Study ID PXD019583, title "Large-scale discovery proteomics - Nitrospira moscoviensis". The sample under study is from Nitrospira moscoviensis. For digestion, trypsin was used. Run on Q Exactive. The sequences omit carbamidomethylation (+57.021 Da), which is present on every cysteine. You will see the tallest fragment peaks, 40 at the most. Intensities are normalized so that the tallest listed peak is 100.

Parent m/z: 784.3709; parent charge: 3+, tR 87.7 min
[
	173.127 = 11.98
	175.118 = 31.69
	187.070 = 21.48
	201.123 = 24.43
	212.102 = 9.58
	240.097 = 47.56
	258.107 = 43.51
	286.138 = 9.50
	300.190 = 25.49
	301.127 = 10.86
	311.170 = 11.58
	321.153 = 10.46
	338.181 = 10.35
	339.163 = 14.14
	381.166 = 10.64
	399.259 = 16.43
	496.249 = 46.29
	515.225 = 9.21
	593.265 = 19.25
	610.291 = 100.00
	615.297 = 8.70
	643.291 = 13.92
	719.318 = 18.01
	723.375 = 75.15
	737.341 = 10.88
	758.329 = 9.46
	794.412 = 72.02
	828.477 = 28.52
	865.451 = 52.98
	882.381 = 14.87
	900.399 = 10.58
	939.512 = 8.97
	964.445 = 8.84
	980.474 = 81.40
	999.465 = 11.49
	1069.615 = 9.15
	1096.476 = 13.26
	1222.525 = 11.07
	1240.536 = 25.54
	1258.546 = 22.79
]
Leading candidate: EQVGWHYVN[+0.9840]SGIDAALNGTYR (0.98)
Modified residues: deamidation on N9
Molecular formula: C104H151N29O34
Monoisotopic mass: 2350.0978 Da
Explained intensity: 79%
Cleavages seen: 12 of 20
Protein: Putative Nitrite oxidoreductase, alpha subunit (NITMOv2_4538, A0A0K2GJY5)
Residues: 448-468
Organism: Nitrospira moscoviensis
Fragment matches: [(610.29, "y5"), (980.47, "y9"), (723.38, "y6"), (794.41, "y7"), (865.45, "y8"), (240.10, "b2-H2O"), (496.25, "y4"), (258.11, "b2"), (175.12, "y1"), (1240.54, "b11-H2O"), (1258.55, "b11"), (187.07, "int DA"), (593.27, "y5-NH3"), (719.32, "b6-H2O"), (882.38, "b7-H2O"), (339.16, "b3-H2O"), (1096.48, "b9-H2O"), (999.47, "b8"), (301.13, "int HY"), (381.17, "int GWH"), (900.40, "b7"), (321.15, "y2-NH3"), (338.18, "y2"), (286.14, "int GID"), (515.23, "int HYVN[+0.9840]")]